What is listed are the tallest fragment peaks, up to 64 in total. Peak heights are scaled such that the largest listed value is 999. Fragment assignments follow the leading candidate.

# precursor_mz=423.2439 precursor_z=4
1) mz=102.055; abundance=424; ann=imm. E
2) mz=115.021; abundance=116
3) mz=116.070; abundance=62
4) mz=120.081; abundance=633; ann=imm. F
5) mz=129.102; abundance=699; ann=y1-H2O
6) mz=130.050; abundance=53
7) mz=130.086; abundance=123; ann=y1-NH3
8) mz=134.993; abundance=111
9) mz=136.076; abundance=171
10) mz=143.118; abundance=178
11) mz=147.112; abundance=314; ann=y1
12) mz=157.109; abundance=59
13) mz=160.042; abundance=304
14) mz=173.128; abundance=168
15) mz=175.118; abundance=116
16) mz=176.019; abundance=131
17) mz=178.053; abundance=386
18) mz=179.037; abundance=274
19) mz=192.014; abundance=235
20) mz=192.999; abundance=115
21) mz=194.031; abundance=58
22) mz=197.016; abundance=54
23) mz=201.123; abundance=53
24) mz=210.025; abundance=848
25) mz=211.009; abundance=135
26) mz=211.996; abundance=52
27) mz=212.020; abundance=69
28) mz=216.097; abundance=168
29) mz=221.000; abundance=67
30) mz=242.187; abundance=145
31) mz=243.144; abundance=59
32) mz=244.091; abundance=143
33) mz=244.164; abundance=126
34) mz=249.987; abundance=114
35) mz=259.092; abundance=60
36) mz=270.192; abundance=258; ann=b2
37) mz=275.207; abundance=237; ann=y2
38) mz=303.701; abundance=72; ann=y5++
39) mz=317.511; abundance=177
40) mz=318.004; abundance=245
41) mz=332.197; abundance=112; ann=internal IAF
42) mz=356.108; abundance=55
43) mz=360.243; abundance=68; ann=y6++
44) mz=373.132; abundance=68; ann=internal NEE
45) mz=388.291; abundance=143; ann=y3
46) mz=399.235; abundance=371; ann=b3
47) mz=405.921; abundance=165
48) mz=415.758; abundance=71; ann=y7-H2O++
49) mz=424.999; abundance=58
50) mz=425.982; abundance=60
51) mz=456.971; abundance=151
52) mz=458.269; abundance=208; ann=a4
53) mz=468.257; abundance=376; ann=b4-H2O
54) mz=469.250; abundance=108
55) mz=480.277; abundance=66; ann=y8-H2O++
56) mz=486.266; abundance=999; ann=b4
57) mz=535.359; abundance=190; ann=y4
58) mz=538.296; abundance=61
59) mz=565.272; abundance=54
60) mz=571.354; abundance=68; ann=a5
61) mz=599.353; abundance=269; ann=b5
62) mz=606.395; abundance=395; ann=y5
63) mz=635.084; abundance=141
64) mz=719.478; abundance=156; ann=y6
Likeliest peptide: RIESLNEEIAFLKK
Reliability: 99%
Lower-ranked matches: nothing close
Chemical formula: C76H128N20O23
Calculated mass: 1688.9461 Da
Intensity explained: 52%
Bond coverage: 10 of 13
Observed mass: 1688.946 Da
Order not fixed by the main ion series: R1-I2, N6-E8

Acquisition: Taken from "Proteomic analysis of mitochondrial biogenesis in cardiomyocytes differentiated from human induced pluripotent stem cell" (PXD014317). Species in the dataset: Homo sapiens and Mus musculus. Sample conditions: material: heart; time: adult (90 days); extract: mitochondria-enriched protein extract. Digestion of the proteins employed trypsin. These spectra were measured on Q Exactive.